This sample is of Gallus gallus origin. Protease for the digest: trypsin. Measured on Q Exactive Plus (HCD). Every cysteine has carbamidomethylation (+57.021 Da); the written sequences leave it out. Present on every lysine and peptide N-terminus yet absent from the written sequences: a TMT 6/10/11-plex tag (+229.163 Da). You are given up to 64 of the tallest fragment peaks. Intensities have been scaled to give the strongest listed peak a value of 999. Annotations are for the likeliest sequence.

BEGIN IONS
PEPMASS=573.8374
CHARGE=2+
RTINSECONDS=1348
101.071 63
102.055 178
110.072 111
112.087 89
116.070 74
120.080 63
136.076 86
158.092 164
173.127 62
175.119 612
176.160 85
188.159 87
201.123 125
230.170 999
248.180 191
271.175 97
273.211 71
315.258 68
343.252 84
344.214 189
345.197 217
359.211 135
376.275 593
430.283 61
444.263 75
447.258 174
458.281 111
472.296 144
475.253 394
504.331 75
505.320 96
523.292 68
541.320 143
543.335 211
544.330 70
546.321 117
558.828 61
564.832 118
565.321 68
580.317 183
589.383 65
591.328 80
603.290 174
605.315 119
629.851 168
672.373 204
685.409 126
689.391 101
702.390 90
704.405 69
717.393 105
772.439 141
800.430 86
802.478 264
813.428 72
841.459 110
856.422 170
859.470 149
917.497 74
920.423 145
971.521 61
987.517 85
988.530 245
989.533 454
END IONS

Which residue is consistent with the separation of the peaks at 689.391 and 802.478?
The gap comes to 113.087. The residue that fits is leucine or isoleucine (L/I), residue mass 113.084.

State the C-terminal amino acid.
R = arginine.

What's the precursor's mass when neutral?
1145.660 Da [(m/z − 1.00728) × 2].

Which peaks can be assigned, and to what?
175.119 (y1 +R), 689.391 (y6), 802.478 (y7 +I), 345.197 (b1 +D), 458.281 (b2 +I), 685.409 (b4 +NL), 772.439 (b5 +S), 859.470 (b6 +S), 158.092 (y1-NH3), 271.175 (y2-NH3), 672.373 (y6-NH3), 841.459 (b6-H2O), 430.283 (a2), 544.330 (a3), 564.832 (parent-H2O++), 565.321 (parent-NH3++), 112.087 (immonium R-NH3), 230.170 (cleaved tag)

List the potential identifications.
DINLSSLR
Reliability: very high

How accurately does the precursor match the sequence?
Calculated m/z 573.8376 implies an error of -0.4 ppm.

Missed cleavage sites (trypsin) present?
Count: 0.